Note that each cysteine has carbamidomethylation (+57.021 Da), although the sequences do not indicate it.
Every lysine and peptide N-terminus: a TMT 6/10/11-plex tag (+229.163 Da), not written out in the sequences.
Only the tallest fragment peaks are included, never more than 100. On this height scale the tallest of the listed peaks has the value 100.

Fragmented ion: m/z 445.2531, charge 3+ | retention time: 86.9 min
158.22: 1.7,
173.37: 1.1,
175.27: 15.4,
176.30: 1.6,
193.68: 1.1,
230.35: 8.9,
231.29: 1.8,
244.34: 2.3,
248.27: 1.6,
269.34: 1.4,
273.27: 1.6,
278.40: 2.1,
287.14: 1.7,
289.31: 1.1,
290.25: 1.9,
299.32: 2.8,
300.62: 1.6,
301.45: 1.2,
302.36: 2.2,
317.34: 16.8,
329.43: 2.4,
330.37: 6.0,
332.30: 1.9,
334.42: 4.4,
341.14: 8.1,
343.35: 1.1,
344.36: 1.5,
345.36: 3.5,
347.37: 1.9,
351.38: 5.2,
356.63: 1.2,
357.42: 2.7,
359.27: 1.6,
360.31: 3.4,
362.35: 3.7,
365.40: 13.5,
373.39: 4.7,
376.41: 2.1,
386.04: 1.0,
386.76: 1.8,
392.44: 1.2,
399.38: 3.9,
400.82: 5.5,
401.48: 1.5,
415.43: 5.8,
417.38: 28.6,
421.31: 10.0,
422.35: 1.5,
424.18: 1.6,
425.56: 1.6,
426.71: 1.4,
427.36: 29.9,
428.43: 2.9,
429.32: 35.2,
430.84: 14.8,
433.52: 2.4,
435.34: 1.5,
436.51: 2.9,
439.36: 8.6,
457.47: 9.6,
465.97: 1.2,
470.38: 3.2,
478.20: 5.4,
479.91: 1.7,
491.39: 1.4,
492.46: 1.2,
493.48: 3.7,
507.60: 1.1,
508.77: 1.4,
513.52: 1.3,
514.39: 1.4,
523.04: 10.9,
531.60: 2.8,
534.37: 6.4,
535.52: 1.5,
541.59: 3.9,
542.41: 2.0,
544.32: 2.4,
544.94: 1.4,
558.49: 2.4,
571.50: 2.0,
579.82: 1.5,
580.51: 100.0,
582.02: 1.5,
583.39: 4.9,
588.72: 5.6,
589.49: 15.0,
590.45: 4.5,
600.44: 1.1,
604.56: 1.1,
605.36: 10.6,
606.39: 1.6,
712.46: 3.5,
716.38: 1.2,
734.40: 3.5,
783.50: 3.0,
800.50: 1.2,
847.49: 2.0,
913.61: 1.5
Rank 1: RTIEALMDR (confidence 99%)
Chemical formula: C53[13C]4H101N16[15N]O17S | Error: -0.9 ppm | Bonds covered: 7 of 8 | Source protein: Small ribosomal subunit protein bS6m (MRPS6, P82932) | Organism: Homo sapiens | Neutral mass: 1332.737 Da | Order not fixed by the main ion series: R1-T2
Marked peaks:
- 580.51: b8 2+
- 175.27: y1
- 365.40: b4 2+
- 523.04: b7 2+
- 605.36: y5
- 421.31: y3
- 457.47: b6 2+
- 439.36: precursor-H2O 3+
- 534.37: y4
- 400.82: b5 2+
- 734.40: y6
- 470.38: b2-NH3
- 847.49: y7
- 606.39: y5 isotope
- 422.35: y3 isotope
- 535.52: y4 isotope

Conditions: Species: Homo sapiens. The digest was prepared with trypsin. Instrument used: Orbitrap Fusion Lumos. Fragmentation used: CID. Low-resolution MS/MS; allow 0.5 m/z on fragment masses.